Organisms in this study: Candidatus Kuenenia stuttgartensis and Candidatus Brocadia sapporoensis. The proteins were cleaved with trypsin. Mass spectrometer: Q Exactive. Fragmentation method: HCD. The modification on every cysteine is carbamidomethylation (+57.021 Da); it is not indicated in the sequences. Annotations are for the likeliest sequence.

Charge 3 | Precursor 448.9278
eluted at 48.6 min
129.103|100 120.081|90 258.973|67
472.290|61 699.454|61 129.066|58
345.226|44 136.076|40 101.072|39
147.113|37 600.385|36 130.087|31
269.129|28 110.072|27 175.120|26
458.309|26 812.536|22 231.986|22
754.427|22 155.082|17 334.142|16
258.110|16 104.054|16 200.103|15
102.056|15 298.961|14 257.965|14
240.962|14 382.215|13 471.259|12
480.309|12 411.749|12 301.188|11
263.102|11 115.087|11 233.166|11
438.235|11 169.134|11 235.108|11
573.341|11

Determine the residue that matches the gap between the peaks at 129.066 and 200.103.
Between the peaks lies a gap of 71.037, matching alanine (A), for which the residue mass is 71.037.

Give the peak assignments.
101.072 is a2; 120.081 is imm(F); 129.066 is b2; 175.120 is y1; 200.103 is b3; 258.110 is int AAD; 334.142 is int ADF; 472.290 is y4; 480.309 is y8 2+; 573.341 is y10 2+; 600.385 is y5; 699.454 is y6; 812.536 is y7

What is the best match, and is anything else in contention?
AGAADFIVKPVTR
P(correct): 0.99

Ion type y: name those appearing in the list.
y1, y4, y5, y6, y7, y8 and y10.